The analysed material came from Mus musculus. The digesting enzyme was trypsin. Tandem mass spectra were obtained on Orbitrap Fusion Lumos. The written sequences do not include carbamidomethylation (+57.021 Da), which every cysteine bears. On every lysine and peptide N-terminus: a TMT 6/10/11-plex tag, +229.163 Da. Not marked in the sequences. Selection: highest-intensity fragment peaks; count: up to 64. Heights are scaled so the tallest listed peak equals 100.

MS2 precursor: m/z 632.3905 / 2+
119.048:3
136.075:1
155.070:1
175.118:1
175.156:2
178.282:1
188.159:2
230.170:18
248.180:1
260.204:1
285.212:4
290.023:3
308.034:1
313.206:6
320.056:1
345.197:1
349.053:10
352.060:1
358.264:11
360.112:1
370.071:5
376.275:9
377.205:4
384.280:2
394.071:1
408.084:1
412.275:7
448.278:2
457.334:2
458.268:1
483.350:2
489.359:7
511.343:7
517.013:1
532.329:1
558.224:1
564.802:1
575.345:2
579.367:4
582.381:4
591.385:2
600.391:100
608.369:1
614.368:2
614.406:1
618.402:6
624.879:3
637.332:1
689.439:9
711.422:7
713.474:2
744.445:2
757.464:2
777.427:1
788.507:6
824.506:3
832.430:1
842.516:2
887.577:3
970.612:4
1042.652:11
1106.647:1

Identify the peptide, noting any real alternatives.
M[Oxidation]VVAELK (prob. 0.99)

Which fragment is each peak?
| m/z | ion |
|---|---|
| 230.17 | intact tag |
| 358.26 | y(1)-H2O |
| 376.28 | y(1) |
| 377.21 | b(1) |
| 412.28 | b(2)-CH4SO |
| 448.28 | a(2) |
| 489.36 | y(2) |
| 511.34 | b(3)-CH4SO |
| 575.35 | b(3) |
| 582.38 | b(4)-CH4SO |
| 600.39 | y(3)-H2O |
| 618.40 | y(3) |
| 689.44 | y(4) |
| 711.42 | b(5)-CH4SO |
| 788.51 | y(5) |
| 824.51 | b(6)-CH4SO |
| 887.58 | y(6) |

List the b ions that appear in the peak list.
b1 and b3.

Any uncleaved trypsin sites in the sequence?
None.

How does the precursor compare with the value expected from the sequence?
Calculated m/z 632.3910 implies an error of -0.7 ppm.

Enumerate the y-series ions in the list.
y1, y2, y3, y4, y5 and y6.